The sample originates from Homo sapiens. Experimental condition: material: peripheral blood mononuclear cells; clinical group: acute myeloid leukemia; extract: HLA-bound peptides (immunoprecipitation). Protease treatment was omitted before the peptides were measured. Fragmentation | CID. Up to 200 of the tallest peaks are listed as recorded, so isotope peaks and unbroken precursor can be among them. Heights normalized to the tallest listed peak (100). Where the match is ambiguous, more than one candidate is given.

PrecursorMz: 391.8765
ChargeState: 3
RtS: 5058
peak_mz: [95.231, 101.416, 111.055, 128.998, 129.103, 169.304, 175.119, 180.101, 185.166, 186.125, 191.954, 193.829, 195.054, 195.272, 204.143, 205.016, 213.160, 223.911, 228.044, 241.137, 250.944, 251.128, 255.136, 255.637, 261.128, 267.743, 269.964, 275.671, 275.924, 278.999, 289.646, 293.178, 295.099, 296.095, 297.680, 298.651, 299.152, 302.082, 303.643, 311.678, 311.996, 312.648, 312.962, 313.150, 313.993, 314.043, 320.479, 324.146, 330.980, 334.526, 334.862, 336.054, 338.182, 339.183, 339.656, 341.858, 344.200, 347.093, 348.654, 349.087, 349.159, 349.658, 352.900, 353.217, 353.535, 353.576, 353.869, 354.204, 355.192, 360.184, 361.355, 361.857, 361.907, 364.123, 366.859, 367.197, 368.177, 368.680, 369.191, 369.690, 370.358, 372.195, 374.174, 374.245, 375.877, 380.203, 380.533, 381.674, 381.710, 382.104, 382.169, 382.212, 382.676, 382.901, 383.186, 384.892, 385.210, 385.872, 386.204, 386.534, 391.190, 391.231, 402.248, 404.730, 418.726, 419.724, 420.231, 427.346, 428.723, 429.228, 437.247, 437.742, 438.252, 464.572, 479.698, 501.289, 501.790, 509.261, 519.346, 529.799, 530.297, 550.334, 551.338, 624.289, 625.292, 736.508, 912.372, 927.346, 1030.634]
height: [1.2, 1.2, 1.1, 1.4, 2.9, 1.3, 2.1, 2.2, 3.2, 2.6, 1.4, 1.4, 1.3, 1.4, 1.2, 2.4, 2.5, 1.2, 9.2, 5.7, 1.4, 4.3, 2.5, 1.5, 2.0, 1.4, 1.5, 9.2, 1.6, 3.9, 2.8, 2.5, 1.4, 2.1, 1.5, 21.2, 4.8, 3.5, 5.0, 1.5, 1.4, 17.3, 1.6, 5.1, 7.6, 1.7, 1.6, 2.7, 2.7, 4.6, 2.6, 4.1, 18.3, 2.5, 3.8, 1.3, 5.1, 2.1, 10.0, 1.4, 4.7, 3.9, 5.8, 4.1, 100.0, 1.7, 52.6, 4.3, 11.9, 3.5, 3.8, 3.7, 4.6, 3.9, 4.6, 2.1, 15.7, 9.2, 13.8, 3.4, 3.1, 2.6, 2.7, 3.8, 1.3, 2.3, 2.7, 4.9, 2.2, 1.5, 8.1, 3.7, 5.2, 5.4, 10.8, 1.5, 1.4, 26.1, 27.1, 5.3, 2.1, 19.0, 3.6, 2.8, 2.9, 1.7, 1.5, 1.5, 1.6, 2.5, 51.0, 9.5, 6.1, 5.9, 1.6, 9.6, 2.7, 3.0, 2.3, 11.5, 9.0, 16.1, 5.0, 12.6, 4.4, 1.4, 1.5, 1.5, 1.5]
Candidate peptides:
- DGKWHLVYR (high)
Formula: C55H80N16O13; Matched intensity: 55%; Cleavages seen: 7 of 8; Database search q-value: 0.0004; Protein match: Copine-1 (CPNE1, Q99829); Residues: 169-177; Precursor neutral mass: 1172.608 Da; Residues the ladder does not order: K3-W4
Assigned peaks: 175.119 (y(1)), 275.671 (y(4)++), 303.643 (b(5)-H2O++), 312.648 (b(5)++), 313.150 (b(5)++ iso1), 334.526 (y(7)+++), 334.862 (y(7)+++ iso1), 338.182 (y(2)), 339.183 (y(2) iso1), 344.200 (y(5)++), 353.535 (y(8)+++), 353.869 (y(8)+++ iso1), 354.204 (y(8)+++ iso2), 360.184 (b(6)-H2O++), 369.191 (b(6)++), 369.690 (b(6)++ iso1), 385.872 (precursor-H2O+++), 386.204 (precursor-NH3+++), 418.726 (b(7)++), 428.723 (y(6)-NH3++), 437.247 (y(3)), 438.252 (y(3) iso1), 501.289 (y(7)++), 501.790 (y(7)++ iso1), 509.261 (internal-GKWH), 529.799 (y(8)++), 530.297 (y(8)++ iso1), 550.334 (y(4)), 551.338 (y(4) iso1), 624.289 (b(5)), 625.292 (b(5) iso1)